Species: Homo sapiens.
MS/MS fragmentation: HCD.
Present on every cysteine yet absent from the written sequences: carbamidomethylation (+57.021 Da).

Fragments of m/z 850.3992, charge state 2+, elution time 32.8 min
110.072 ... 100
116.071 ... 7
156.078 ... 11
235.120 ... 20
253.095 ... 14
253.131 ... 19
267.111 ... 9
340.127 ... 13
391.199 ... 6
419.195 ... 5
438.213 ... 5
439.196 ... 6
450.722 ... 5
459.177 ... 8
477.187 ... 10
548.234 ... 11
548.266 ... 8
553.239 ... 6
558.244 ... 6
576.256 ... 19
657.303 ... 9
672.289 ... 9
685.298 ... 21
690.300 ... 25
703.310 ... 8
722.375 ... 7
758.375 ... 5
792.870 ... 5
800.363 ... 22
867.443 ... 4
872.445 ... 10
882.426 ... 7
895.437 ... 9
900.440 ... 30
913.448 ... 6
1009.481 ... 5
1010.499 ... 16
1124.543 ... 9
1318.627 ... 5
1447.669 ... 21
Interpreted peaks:
y1 +P	116.071
y2 +H	253.131
y6	703.310
y7 +P	800.363
y8 +L	913.448
y9 +P	1010.499
y10 +N	1124.543
b2 +HN(+0.98)	253.095
b3 +S	340.127
b4 +H	477.187
b5 +V	576.256
b6 +N	690.300
b8 +PL	900.440
b8(2+)	450.722
b12	1318.627
b13 +E	1447.669
b14(2+) +H	792.870
y2-18	235.120
y6-18	685.298
y8-18	895.437
b4-18	459.177
b5-18	558.244
b6-18	672.289
b8-18	882.426
a8	872.445
internal EH	267.111
internal PTGY	419.195
internal SHVN	438.213
internal N(+0.98)SHV	439.196
immonium H	110.072
Peptide: HN(+0.98)SHVNPLPTGYEHP - near certain, 99%
Modifications: deamidation on N2
Formula: C75H106N22O24
Monoisotopic mass: 1698.7750 Da
Share of listed intensity explained: 86%
Bond coverage: 11 of 14
Source protein: Cytochrome c oxidase subunit 6A2, mitochondrial (COX6A2, Q02221)
Protein's organism: Homo sapiens
Order not fixed by the main ion series: H1-N2, T10-Y12